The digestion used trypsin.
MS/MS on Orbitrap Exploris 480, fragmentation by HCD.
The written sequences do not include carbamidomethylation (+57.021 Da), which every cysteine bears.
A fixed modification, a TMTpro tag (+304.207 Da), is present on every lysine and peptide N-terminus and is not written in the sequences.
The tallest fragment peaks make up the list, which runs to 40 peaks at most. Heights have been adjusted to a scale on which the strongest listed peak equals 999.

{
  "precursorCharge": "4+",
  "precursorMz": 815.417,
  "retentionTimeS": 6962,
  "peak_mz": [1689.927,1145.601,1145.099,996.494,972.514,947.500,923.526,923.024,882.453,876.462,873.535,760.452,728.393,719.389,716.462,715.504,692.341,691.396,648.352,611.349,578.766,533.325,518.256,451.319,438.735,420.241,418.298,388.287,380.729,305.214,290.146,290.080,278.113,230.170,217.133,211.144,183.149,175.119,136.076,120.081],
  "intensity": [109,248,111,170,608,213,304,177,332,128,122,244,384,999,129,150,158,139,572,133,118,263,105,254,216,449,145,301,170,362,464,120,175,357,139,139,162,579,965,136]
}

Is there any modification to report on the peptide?
Yes, deamidation on N3.

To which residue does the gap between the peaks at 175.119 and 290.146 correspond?
Here the gap is 115.027, a match for aspartate (D) with its residue mass of 115.027.

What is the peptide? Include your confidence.
DIN(+0.98)AYNCEEPTEKLPFPIIDDR (prob. 99%)

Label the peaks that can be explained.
{"immonium F": 120.08, "immonium Y": 136.08, "y1": 175.12, "int(LP-CO)": 183.15, "int(LP)": 211.14, "int(YN)": 278.11, "int(CE)": 290.08, "y2": 290.15, "cleaved tag": 305.21, "b1": 420.24, "y4": 518.26, "b2": 533.33, "b3": 648.35, "a4": 691.40, "b4": 719.39, "y6": 728.39, "int(PTEK)": 760.45, "int(PTEKL)": 873.54, "b5": 882.45, "y13++": 923.02, "y13++ 13C": 923.53, "y8": 972.51, "b6": 996.49}